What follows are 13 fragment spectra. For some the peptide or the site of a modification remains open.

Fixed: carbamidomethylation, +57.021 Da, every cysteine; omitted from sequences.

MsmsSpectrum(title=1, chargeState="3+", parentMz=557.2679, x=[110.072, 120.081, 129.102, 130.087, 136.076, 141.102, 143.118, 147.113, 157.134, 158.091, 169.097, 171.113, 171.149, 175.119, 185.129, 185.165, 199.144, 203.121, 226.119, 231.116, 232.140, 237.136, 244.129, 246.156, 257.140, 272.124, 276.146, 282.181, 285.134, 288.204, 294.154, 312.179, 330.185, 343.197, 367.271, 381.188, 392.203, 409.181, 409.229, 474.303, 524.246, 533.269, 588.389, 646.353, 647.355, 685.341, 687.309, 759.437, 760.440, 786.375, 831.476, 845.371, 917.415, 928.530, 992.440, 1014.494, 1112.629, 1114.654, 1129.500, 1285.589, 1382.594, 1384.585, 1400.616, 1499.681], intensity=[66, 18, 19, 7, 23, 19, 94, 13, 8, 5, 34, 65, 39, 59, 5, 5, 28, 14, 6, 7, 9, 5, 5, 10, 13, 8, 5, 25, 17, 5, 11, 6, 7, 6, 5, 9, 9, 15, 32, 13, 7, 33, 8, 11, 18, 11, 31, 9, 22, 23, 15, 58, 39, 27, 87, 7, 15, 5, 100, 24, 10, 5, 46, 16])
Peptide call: VAVN[Deamidated]GVHFCEFPHR
Conf.: probable, 95%
Peak identities: imm H at 110.072; imm F at 120.081; a2 at 143.118; y1-NH3 at 158.091; b2 at 171.113; y1 at 175.119; int. VH at 237.136; int. HF-CO at 257.140; int. VN[Deamidated]G at 272.124; int. HF at 285.134; int. GVH at 294.154; y2 at 312.179; y3-NH3 at 392.203; int. N[Deamidated]GVH at 409.181; y3 at 409.229; y13(3+) at 524.246; y5 at 685.341; y6 at 845.371; y7 at 992.440; y8 at 1129.500; y10 at 1285.589; y11-H2O at 1382.594; y11 at 1400.616; y12 at 1499.681

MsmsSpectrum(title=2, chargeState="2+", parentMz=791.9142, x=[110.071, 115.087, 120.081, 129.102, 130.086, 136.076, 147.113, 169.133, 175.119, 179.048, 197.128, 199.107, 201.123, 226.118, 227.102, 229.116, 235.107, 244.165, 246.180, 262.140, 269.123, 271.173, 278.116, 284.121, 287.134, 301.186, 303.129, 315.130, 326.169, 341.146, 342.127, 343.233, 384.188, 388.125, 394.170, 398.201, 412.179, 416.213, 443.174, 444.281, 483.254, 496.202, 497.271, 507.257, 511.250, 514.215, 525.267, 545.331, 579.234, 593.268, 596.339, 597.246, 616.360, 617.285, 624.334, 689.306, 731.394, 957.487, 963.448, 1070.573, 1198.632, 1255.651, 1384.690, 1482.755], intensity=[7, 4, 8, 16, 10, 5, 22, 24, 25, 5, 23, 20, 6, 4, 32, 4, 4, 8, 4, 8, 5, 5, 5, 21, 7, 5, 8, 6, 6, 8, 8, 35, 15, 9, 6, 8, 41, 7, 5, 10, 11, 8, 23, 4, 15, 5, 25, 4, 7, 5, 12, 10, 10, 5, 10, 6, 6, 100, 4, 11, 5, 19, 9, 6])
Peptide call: VPEGGAIPEDATTPVK with an M+2 precursor
Conf.: secure, 99%
Peak identities: y1-H2O at 129.102; y1-NH3 at 130.086; y1 at 147.113; a2 at 169.133; b2 at 197.128; int. TP at 199.107; int. PE at 227.102; y2 at 246.180; int. EGGA at 315.130; b3 at 326.169; int. PEGG at 341.146; int. PED at 342.127; y3 at 343.233; int. PEGGA at 412.179; y4 at 444.281; a6 at 483.254; b6 at 511.250; int. PEDAT at 514.215; int. PEGGAI at 525.267; y5 at 545.331; a7 at 596.339; y6 at 616.360; b7 at 624.334; y7 at 731.394; y9 at 957.487; y10 at 1070.573; y12 at 1198.632; y13 at 1255.651; y14 at 1384.690

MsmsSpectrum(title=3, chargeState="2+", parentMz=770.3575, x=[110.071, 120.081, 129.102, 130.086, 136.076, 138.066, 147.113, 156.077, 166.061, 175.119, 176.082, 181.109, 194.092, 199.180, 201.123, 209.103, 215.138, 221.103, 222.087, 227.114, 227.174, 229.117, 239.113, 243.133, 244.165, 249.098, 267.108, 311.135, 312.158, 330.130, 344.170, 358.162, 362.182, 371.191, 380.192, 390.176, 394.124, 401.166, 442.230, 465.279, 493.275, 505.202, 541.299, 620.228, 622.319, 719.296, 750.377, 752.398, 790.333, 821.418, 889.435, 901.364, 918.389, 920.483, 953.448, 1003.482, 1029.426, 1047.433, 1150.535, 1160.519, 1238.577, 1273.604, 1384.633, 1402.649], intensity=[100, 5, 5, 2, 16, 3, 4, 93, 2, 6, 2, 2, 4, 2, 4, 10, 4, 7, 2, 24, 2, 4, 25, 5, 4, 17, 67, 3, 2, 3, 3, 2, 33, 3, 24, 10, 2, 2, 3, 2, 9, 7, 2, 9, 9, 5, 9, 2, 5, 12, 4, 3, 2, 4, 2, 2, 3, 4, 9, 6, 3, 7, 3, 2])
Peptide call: HEILEQAVDDYAH
Conf.: secure, 99%
Peak identities: imm H at 110.071; imm Y at 136.076; y1-H2O at 138.066; y1 at 156.077; int. IL-CO at 199.180; y2-H2O at 209.103; int. EI-CO at 215.138; y2 at 227.114; int. IL at 227.174; a2 at 239.113; int. EI at 243.133; b2-H2O at 249.098; b2 at 267.108; int. VDD at 330.130; b3-H2O at 362.182; int. LEQ at 371.191; b3 at 380.192; y3 at 390.176; int. DDY at 394.124; int. AVDD at 401.166; int. LEQA at 442.230; a4 at 465.279; b4 at 493.275; y4 at 505.202; y5 at 620.228; b5 at 622.319; y6 at 719.296; b6 at 750.377; y7 at 790.333; b7 at 821.418; y8-NH3 at 901.364; y8 at 918.389; b8 at 920.483; y9-H2O at 1029.426; y9 at 1047.433; b10 at 1150.535; y10 at 1160.519; y11 at 1273.604; b12 at 1384.633; y12 at 1402.649

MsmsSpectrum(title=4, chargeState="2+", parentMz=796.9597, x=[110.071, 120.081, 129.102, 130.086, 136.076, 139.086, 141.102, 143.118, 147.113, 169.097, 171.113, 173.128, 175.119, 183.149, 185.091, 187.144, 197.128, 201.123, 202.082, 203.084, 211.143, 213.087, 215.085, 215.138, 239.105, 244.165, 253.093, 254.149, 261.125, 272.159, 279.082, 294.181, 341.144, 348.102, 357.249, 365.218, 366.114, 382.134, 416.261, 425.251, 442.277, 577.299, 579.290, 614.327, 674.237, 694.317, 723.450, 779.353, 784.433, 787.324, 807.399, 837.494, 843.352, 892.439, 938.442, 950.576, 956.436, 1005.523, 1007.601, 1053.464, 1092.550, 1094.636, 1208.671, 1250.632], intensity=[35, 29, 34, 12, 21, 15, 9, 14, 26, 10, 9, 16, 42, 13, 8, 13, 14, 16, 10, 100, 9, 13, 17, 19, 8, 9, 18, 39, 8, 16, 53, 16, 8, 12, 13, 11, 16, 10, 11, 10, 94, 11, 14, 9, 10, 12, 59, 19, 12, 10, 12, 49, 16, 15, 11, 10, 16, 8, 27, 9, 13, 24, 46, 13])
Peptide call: ITGINSGINPAIPVAR
Conf.: secure, 99%
Peak identities: y1 at 175.119; a2 at 187.144; b2-H2O at 197.128; b2 at 215.138; a3 at 244.165; b3-H2O at 254.149; b3 at 272.159; y4-NH3 at 425.251; y4 at 442.277; y7 at 723.450; y8 at 837.494; y9 at 950.576; y10 at 1007.601; y11 at 1094.636; y12 at 1208.671

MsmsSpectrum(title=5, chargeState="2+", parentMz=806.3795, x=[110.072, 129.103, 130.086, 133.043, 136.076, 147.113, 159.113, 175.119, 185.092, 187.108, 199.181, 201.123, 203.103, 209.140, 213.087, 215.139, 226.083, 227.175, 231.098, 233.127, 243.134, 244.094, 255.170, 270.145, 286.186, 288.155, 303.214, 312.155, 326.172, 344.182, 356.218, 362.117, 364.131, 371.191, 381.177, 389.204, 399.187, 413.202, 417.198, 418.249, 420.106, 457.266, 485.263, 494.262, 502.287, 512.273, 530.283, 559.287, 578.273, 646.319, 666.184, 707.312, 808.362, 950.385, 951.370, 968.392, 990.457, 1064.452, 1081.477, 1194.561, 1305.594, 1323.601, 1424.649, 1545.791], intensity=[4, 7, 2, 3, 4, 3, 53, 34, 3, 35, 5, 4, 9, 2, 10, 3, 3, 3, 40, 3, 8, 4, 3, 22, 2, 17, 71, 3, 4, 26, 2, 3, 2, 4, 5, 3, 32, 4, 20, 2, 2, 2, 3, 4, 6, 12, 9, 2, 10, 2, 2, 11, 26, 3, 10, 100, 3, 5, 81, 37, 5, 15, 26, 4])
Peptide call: SVTELICTECDKR with an M+1 precursor
Conf.: secure, 99%
Peak identities: imm C(cam) at 133.043; a2 at 159.113; y1 at 175.119; b2 at 187.108; int. LI-CO at 199.181; int. VT at 201.123; int. TE-CO at 203.103; int. TE-H2O at 213.087; int. EL-CO at 215.139; int. LI at 227.175; int. TE at 231.098; int. EL at 243.134; b3-H2O at 270.145; y2-NH3 at 286.186; b3 at 288.155; y2 at 303.214; int. TEL-H2O at 326.172; int. TEL at 344.182; int. ELI at 356.218; a4 at 389.204; b4-H2O at 399.187; b4 at 417.198; int. TELI at 457.266; a5 at 502.287; b5-H2O at 512.273; b5 at 530.283; y4 at 578.273; y5 at 707.312; y6 at 808.362; y7-H2O at 950.385; y7-NH3 at 951.370; y7 at 968.392; y8-NH3 at 1064.452; y8 at 1081.477; y9 at 1194.561; y10-H2O at 1305.594; y10 at 1323.601; y11 at 1424.649

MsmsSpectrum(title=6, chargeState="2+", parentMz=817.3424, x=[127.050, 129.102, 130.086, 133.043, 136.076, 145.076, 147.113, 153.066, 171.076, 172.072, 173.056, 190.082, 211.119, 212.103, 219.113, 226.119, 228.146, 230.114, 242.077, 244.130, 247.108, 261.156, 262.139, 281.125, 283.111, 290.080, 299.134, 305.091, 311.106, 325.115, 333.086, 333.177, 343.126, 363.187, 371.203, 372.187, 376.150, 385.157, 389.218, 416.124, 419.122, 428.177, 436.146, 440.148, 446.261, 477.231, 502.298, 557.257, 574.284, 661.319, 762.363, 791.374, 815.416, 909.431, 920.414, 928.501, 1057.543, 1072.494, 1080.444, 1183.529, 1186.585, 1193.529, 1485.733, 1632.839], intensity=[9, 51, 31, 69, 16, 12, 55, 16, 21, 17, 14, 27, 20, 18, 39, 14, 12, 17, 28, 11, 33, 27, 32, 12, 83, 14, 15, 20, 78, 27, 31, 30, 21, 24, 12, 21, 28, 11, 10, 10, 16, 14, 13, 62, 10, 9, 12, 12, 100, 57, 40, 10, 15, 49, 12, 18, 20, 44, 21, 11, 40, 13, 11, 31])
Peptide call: N[Deamidated]GCTQYFTSPNSEK
Conf.: secure, 98%
Peak identities: y1-H2O at 129.102; y1-NH3 at 130.086; imm C(cam) at 133.043; imm Y at 136.076; y1 at 147.113; b2 at 173.056; int. SPN-H2O at 281.125; int. SPN at 299.134; a3 at 305.091; b3 at 333.086; y3 at 363.187; b4-H2O at 416.124; int. PNSE at 428.177; y4 at 477.231; y5-NH3 at 557.257; y5 at 574.284; y6 at 661.319; y7 at 762.363; y8 at 909.431; y9 at 1072.494; y10-NH3 at 1183.529

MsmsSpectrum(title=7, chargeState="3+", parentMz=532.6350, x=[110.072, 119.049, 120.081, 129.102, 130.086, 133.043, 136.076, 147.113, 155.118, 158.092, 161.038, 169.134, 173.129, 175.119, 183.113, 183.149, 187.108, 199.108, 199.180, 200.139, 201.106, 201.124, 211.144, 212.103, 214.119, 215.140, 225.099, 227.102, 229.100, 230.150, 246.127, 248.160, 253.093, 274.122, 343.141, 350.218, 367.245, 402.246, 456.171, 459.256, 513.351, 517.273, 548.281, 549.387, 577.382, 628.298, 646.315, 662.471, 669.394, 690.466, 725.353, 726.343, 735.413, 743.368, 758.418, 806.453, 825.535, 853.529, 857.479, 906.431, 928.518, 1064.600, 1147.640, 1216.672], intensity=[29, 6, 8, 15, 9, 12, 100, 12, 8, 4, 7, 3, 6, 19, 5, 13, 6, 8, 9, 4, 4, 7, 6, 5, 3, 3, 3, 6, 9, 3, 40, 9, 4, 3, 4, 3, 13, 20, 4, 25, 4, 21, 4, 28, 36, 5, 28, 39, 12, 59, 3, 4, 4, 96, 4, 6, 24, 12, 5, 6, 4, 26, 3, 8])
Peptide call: PIRPILYPEDNIR
Conf.: secure, 99%
Peak identities: imm Y at 136.076; y1-NH3 at 158.092; y1 at 175.119; a2 at 183.149; int. PE-CO at 199.108; b2 at 211.144; int. PE at 227.102; b3-NH3 at 350.218; b3 at 367.245; y3 at 402.246; int. PEDN at 456.171; y4 at 517.273; a5 at 549.387; b5 at 577.382; y5-H2O at 628.298; y5 at 646.315; a6 at 662.471; b6 at 690.466; y6-H2O at 725.353; y6-NH3 at 726.343; y6 at 743.368; a7 at 825.535; b7 at 853.529; y7 at 906.431

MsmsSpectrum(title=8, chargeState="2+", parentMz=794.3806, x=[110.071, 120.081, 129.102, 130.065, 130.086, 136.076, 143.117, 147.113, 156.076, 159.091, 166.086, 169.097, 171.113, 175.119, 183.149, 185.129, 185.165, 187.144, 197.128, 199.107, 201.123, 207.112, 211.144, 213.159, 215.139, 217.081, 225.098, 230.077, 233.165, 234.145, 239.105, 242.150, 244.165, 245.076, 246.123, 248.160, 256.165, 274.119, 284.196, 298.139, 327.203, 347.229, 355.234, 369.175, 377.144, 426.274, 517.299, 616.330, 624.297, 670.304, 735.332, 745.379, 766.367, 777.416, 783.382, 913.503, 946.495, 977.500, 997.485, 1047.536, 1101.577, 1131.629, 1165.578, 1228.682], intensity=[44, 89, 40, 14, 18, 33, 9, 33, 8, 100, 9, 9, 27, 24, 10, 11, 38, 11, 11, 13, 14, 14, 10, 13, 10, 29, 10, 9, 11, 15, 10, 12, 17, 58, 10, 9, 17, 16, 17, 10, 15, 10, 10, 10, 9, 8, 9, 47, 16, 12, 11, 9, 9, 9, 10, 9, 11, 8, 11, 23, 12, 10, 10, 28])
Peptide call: FSWSTAELM[Oxidation]LQEK with an M+2 precursor
Conf.: uncertain, 40%
Peak identities: imm F at 120.081; y1-H2O at 129.102; y1-NH3 at 130.086; y1 at 147.113; imm W at 159.091; a2 at 207.112; y4 at 517.299; y6 at 777.416; y8-CH4SO at 913.503; y8 at 977.500; y10-CH4SO at 1101.577; y10 at 1165.578

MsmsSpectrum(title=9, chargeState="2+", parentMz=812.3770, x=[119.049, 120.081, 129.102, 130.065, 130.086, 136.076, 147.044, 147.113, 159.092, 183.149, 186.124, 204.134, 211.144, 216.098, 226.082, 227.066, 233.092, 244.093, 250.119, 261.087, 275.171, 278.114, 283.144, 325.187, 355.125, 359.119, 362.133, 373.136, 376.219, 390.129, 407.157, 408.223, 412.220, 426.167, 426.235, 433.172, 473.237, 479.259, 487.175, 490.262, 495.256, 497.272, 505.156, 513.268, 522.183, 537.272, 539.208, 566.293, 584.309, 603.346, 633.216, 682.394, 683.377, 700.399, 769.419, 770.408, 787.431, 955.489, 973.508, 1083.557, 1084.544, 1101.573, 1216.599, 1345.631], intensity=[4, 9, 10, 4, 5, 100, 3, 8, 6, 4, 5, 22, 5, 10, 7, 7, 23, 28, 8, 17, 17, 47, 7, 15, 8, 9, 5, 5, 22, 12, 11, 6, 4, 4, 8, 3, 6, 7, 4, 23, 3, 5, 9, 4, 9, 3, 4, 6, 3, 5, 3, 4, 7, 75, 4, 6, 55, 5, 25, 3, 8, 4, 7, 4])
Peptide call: YNEDQWSPLNTAGK with an M+1 precursor
Conf.: secure, 99%
Peak identities: y1-H2O at 129.102; y1-NH3 at 130.086; imm Y at 136.076; y1 at 147.113; imm W at 159.092; int. PL-CO at 183.149; y2-H2O at 186.124; y2 at 204.134; int. PL at 211.144; int. NT at 216.098; int. NE-H2O at 226.082; int. NE at 244.093; a2 at 250.119; b2-NH3 at 261.087; y3 at 275.171; b2 at 278.114; int. PLN at 325.187; int. EDQ-H2O at 355.125; int. NED at 359.119; int. EDQ at 373.136; y4 at 376.219; b3-NH3 at 390.129; b3 at 407.157; int. SPLN at 412.220; int. PLNT at 426.235; y5-NH3 at 473.237; int. NEDQ at 487.175; y5 at 490.262; int. PLNTA at 497.272; b4-NH3 at 505.156; b4 at 522.183; y6 at 603.346; b5-NH3 at 633.216; y7-H2O at 682.394; y7-NH3 at 683.377; y7 at 700.399; y8-H2O at 769.419; y8-NH3 at 770.408; y8 at 787.431; y9 at 973.508; y10-H2O at 1083.557; y10-NH3 at 1084.544; y10 at 1101.573; y11 at 1216.599; y12 at 1345.631

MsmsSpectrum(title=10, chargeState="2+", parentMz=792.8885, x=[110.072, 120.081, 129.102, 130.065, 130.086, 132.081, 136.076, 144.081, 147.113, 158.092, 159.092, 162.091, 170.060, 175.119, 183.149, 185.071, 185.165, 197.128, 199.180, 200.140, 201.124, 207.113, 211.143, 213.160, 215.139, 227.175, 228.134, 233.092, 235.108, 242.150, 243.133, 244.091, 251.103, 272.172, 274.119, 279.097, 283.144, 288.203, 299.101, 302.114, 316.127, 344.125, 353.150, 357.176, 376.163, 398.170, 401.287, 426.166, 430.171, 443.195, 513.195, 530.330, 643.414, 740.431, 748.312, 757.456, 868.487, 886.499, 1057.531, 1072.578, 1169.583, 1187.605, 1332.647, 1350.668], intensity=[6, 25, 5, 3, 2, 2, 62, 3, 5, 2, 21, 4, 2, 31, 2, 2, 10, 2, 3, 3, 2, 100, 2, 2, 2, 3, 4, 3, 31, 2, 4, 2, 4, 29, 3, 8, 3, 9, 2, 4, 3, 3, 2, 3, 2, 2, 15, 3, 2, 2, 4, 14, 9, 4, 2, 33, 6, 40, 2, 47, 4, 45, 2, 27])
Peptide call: SFYDWENLELIR
Conf.: secure, 99%
Peak identities: imm F at 120.081; imm Y at 136.076; y1-NH3 at 158.092; imm W at 159.092; y1 at 175.119; int. LI-CO at 199.180; int. NL-CO at 200.140; a2 at 207.113; int. LE-CO at 215.139; int. LI at 227.175; int. NL at 228.134; b2 at 235.108; int. LE at 243.133; int. EN at 244.091; int. YD-CO at 251.103; int. DW-CO at 274.119; int. YD at 279.097; y2 at 288.203; int. DW at 302.114; int. WE at 316.127; int. ENL at 357.176; b3 at 398.170; y3 at 401.287; int. FYD at 426.166; int. WEN at 430.171; b4 at 513.195; y4 at 530.330; y5 at 643.414; y6-NH3 at 740.431; y6 at 757.456; y7-H2O at 868.487; y7 at 886.499; y8 at 1072.578; y9 at 1187.605; y10-H2O at 1332.647; y10 at 1350.668

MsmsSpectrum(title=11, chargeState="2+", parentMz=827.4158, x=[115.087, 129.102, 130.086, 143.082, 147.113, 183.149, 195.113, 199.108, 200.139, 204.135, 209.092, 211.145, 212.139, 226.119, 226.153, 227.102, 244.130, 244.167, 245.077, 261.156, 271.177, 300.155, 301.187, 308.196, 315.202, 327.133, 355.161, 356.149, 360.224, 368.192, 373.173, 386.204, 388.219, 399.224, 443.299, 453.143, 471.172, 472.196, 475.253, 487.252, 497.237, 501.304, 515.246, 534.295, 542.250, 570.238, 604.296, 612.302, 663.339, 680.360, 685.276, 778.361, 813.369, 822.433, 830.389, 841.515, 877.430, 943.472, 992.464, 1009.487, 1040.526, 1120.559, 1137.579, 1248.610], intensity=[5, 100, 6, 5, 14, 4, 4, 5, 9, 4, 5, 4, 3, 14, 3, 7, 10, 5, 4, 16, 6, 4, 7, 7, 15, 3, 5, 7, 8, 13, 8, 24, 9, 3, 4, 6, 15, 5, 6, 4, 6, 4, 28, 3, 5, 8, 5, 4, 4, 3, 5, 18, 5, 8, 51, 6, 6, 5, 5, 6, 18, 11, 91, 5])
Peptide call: AAKDEPPLPEEDVNK with an M+2 precursor
Conf.: secure, 99%
Peak identities: a2 at 115.087; y1-H2O at 129.102; y1-NH3 at 130.086; b2 at 143.082; y1 at 147.113; int. PL-CO at 183.149; int. PP at 195.113; int. EP-CO at 199.108; int. AK at 200.139; int. EP-H2O at 209.092; int. PL at 211.145; int. EP at 227.102; y2-NH3 at 244.130; int. DE at 245.077; y2 at 261.156; b3 at 271.177; int. PPL at 308.196; int. KDE-H2O at 355.161; y3 at 360.224; b4-H2O at 368.192; int. KDE at 373.173; b4 at 386.204; int. PEED at 471.172; y4 at 475.253; a5 at 487.252; b5-H2O at 497.237; b5 at 515.246; int. PPLPE at 534.295; int. PEEDV at 570.238; y5 at 604.296; b6 at 612.302; int. PPLPEE at 663.339; y7-NH3 at 813.369; b8 at 822.433; y7 at 830.389; y8 at 943.472; y9 at 1040.526; y10-NH3 at 1120.559; y10 at 1137.579; y11-H2O at 1248.610

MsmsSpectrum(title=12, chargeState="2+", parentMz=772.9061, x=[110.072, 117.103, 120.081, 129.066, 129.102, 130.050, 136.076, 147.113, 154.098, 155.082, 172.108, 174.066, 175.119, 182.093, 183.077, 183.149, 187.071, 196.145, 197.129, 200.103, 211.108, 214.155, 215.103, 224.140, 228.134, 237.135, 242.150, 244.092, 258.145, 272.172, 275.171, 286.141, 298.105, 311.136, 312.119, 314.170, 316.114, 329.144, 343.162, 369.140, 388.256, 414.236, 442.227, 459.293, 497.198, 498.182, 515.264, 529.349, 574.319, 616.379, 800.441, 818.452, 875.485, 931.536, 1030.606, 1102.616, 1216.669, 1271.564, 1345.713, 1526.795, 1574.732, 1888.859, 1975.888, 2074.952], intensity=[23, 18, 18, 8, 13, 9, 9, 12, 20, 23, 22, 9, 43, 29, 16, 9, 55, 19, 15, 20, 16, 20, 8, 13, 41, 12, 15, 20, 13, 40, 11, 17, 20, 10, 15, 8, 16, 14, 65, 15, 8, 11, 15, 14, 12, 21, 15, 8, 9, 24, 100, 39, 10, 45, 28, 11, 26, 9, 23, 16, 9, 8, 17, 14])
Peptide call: QAEGEVLW[Oxidation]SAGIIR
Conf.: probable, 90%
Peak identities: int. AG at 129.066; a2 at 172.108; y1 at 175.119; b2-H2O at 182.093; b2-NH3 at 183.077; int. EG at 187.071; b2 at 200.103; int. AGI at 242.150; int. GEV at 286.141; int. EGE-H2O at 298.105; b3-H2O at 311.136; b3-NH3 at 312.119; int. EGE at 316.114; b3 at 329.144; b4-NH3 at 369.140; b5-H2O at 497.198; b5-NH3 at 498.182; y5 at 529.349; y6 at 616.379; y7-H2O at 800.441; y7 at 818.452; y8 at 931.536; y9 at 1030.606; y11 at 1216.669; y12 at 1345.713

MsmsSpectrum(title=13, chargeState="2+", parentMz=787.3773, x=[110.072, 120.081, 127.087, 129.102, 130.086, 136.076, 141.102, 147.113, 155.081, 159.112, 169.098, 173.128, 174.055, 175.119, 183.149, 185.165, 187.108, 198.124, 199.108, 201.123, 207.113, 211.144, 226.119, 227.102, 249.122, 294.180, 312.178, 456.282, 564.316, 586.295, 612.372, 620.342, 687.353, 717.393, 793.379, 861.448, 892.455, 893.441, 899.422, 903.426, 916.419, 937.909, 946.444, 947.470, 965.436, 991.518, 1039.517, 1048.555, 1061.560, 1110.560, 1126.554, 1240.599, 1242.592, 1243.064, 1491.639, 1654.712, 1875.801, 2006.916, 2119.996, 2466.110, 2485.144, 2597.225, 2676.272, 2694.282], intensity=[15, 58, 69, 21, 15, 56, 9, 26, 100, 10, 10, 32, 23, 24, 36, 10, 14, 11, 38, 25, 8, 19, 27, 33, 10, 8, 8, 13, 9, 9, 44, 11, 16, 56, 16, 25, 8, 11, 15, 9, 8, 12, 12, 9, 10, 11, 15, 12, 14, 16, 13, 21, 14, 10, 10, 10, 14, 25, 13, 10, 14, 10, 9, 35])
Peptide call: VSFEDFQ[Deamidated]ELMTVK
Conf.: outside chance, 35%
Alternative assignments: VSFEDFQELMTVK with an M+1 precursor [outside chance, 15%]
The extra dalton could be deamidation or an isotope peak.
Peak identities under the best match: imm F at 120.081; y1-H2O at 129.102; y1-NH3 at 130.086; y1 at 147.113; a2 at 159.112; b2-H2O at 169.098; b2 at 187.108; y10 at 1240.599

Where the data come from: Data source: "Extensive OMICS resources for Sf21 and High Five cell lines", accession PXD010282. Organisms in this study: Spodoptera frugiperda and Trichoplusia ni. Proteolysis: trypsin. Processing: isotope clusters collapsed and converted to charge 1; other peaks left as measured.